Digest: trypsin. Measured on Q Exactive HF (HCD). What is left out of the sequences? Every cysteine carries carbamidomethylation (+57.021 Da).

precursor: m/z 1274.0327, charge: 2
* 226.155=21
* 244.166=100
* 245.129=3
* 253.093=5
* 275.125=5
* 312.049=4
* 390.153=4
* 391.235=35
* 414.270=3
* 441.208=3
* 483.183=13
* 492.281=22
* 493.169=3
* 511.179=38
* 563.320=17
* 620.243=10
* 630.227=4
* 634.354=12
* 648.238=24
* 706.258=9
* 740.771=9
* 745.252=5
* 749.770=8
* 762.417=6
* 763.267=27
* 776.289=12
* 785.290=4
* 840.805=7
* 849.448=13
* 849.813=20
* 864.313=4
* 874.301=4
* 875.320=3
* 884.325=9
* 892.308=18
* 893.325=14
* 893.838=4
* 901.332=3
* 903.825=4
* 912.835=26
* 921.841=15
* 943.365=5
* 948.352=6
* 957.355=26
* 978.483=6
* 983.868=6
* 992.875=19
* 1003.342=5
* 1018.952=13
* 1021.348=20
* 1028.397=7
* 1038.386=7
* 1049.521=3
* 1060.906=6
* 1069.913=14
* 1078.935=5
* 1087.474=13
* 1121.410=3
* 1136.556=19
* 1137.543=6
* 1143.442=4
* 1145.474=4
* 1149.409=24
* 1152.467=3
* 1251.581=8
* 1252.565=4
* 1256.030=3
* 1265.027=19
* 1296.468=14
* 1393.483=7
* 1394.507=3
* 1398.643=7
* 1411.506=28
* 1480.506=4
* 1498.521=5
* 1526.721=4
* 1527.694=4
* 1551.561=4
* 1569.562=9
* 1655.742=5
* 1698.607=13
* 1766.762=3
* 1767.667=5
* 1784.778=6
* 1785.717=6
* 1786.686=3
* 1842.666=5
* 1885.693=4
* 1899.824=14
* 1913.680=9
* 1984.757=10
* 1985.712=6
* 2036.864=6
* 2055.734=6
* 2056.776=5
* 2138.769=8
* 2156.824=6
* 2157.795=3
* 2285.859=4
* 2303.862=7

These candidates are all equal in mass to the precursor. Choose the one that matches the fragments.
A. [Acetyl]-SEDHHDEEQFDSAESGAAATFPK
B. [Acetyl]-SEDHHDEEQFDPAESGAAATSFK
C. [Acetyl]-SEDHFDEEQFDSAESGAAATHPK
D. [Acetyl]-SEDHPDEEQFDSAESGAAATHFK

Choice A ([Acetyl]-SEDHHDEEQFDSAESGAAATFPK). Looking at matched b and y ions, we get 46 for A, 19 for B, 7 for C and 4 for D.

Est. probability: 99%
Annotation: [(244.166, "y2"), (391.235, "y3"), (492.281, "y4"), (563.320, "y5"), (634.354, "y6"), (762.417, "y8"), (849.448, "y9"), (978.483, "y10"), (1049.521, "y11"), (1136.556, "y12"), (1251.581, "y13"), (1398.643, "y14"), (1526.721, "y15"), (1655.742, "y16"), (1784.778, "y17"), (1899.824, "y18"), (2036.864, "y19"), (1018.952, "y19++"), (1087.474, "y20++"), (511.179, "b4"), (648.238, "b5"), (763.267, "b6"), (892.308, "b7"), (1021.348, "b8"), (1149.409, "b9"), (1296.468, "b10"), (1411.506, "b11"), (706.258, "b11++"), (1498.521, "b12"), (749.770, "b12++"), (1569.562, "b13"), (785.290, "b13++"), (1698.607, "b14"), (849.813, "b14++"), (893.325, "b15++"), (1842.666, "b16"), (921.841, "b16++"), (1913.680, "b17"), (957.355, "b17++"), (1984.757, "b18"), (992.875, "b18++"), (1028.397, "b19++"), (2156.824, "b20"), (1078.935, "b20++"), (2303.862, "b21"), (1152.467, "b21++"), (226.155, "y2-H2O"), (1766.762, "y17-H2O"), (493.169, "b4-H2O"), (630.227, "b5-H2O"), (745.252, "b6-H2O"), (874.301, "b7-H2O"), (1003.342, "b8-H2O"), (1393.483, "b11-H2O"), (1480.506, "b12-H2O"), (740.771, "b12-H2O++"), (1551.561, "b13-H2O"), (776.289, "b13-H2O++"), (840.805, "b14-H2O++"), (1767.667, "b15-H2O"), (884.325, "b15-H2O++"), (912.835, "b16-H2O++"), (948.352, "b17-H2O++"), (983.868, "b18-H2O++"), (1069.913, "b20-H2O++"), (2285.859, "b21-H2O"), (1143.442, "b21-H2O++"), (483.183, "a4"), (620.243, "a5"), (864.313, "a7"), (1121.410, "a9"), (1265.027, "prec-H2O++"), (245.129, "internal FP"), (253.093, "internal DH"), (275.125, "internal HH"), (390.153, "internal DHH")]